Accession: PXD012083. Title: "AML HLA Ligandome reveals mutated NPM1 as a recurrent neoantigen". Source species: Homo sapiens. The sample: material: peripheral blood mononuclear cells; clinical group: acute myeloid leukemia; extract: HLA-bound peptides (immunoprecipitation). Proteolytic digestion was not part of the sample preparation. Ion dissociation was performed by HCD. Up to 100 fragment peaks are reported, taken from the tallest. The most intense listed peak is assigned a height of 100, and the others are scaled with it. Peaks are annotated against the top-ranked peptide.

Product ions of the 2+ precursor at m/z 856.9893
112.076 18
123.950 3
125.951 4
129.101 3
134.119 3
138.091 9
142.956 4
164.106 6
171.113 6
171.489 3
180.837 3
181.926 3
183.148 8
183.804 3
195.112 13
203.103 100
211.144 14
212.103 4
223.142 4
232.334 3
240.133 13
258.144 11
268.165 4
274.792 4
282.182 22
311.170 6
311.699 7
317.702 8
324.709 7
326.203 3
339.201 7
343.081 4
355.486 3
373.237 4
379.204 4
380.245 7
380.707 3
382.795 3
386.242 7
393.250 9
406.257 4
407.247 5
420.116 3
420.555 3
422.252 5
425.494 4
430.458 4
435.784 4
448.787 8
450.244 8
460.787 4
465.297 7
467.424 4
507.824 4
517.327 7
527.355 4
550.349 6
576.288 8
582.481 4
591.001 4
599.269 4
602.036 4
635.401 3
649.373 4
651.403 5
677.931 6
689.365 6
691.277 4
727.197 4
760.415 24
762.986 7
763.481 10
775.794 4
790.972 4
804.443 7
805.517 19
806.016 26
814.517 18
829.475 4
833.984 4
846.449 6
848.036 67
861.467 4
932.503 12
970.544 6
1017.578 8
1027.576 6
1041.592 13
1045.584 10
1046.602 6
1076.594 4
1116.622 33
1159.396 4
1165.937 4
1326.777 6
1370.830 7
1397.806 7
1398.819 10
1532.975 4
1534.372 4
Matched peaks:
203.103,y2 +PS
1046.602,y11
171.113,b2 +GL
258.144,b3 +S
804.443,b8
861.467,b9 +G
932.503,b10 +A
1045.584,b11 +L
1116.622,b12 +A
1326.777,b14 +PL
1397.806,b15 +A
763.481,y8-H2O
240.133,b3-H2O
339.201,b4-H2O
649.373,b7-H2O
1027.576,b11-H2O
282.182,int LAP
576.288,int PNVHGA
1398.819,b15 13C
Proposed peptide: GLSVPNVHGALAPLAIPS (0.99)
Formula: C78H129N21O22; Monoisotopic mass: 1711.9621 Da; Precursor error: +1.1 ppm; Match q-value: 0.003; Protein match: Polypyrimidine tract-binding protein 1 (PTBP1, P26599); Precursor neutral mass: 1711.964 Da; Order not fixed by the main ion series: G1-L2, V4-V7, P13-L14, P17-S18